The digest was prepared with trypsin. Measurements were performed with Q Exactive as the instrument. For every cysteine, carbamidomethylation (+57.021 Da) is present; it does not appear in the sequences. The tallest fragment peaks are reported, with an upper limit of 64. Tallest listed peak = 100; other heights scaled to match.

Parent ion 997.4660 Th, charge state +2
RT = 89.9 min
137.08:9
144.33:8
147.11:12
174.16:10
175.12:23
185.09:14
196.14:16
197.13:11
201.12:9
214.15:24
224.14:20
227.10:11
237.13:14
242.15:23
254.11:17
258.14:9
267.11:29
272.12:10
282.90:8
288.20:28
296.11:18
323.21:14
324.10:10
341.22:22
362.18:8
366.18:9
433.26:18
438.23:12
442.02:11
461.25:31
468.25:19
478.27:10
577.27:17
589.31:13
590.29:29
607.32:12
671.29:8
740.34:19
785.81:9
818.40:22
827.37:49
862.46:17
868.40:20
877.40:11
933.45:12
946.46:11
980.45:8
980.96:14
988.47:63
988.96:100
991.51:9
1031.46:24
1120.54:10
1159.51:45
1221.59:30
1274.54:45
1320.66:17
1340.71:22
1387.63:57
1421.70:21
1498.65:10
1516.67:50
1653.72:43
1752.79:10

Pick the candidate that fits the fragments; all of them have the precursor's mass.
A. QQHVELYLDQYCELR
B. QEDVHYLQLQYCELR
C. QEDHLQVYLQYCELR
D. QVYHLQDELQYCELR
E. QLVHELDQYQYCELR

Result: E, QLVHELDQYQYCELR. How many b and y ions does each candidate match? 6 for A, 6 for B, 6 for C, 6 for D and 18 for E.

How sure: 0.90
Peak labels: 175.12 is y1; 214.15 is a2; 224.14 is b2-H2O; 237.13 is internal VH; 242.15 is b2; 267.11 is internal HE; 288.20 is y2; 296.11 is internal YC-CO; 323.21 is b3-H2O; 324.10 is internal YC; 341.22 is b3; 366.18 is internal VHE; 461.25 is b4-NH3; 478.27 is b4; 577.27 is y4; 589.31 is b5-H2O; 590.29 is b5-NH3; 607.32 is b5; 740.34 is y5; 818.40 is b7-NH3; 827.37 is y12++; 868.40 is y6; 933.45 is y14++; 946.46 is b8-NH3; 988.47 is prec-H2O++; 988.96 is prec-NH3++; 1031.46 is y7; 1159.51 is y8; 1274.54 is y9; 1387.63 is y10; 1498.65 is y11-H2O; 1516.67 is y11; 1653.72 is y12; 1752.79 is y13